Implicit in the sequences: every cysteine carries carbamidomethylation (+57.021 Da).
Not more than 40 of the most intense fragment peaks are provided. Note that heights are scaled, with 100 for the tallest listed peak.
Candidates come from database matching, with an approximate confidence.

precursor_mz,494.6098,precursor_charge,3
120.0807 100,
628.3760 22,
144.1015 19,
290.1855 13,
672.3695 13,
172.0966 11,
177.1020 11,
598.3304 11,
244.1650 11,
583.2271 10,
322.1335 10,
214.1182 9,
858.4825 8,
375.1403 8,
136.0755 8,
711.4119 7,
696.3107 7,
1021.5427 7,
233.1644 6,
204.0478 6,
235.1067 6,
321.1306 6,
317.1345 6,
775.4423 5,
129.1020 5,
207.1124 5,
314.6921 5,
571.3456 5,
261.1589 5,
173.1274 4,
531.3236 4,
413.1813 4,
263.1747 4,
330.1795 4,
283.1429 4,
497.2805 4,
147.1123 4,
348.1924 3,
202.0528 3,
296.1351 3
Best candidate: LSFLYFITGHVGK
ID confidence: 0.98
Calculated monoisotopic mass: 1480.8078 Da; Backbone bonds with an ion: 7 of 12; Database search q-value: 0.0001; Protein: Putative coatomer protein complex, subunit alpha (TGGT1_240650, A0A125YGM0); Location: 759-771; Protein's organism: Toxoplasma gondii; Observed mass: 1480.808 Da; Residues the ladder does not order: L1-F3, G9-G12
Fragment ions: immonium F at 120.0807, y1-H2O at 129.1020, immonium Y at 136.0755, y1 at 147.1123, a2 at 173.1274, internal-SF-CO at 207.1124, internal-FL-CO at 233.1644, internal-SF at 235.1067, internal-FL at 261.1589, internal-TGH at 296.1351, b3-H2O at 330.1795, b3 at 348.1924, y5 at 497.2805, y6 at 598.3304, y7 at 711.4119, y8 at 858.4825, y9 at 1021.5427

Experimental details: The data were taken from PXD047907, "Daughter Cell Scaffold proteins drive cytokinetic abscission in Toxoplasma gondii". Material from Toxoplasma gondii GT1 was analysed. Conditions of this sample: material: tachyzoites. Protease: trypsin. The peptides were measured on Q Exactive.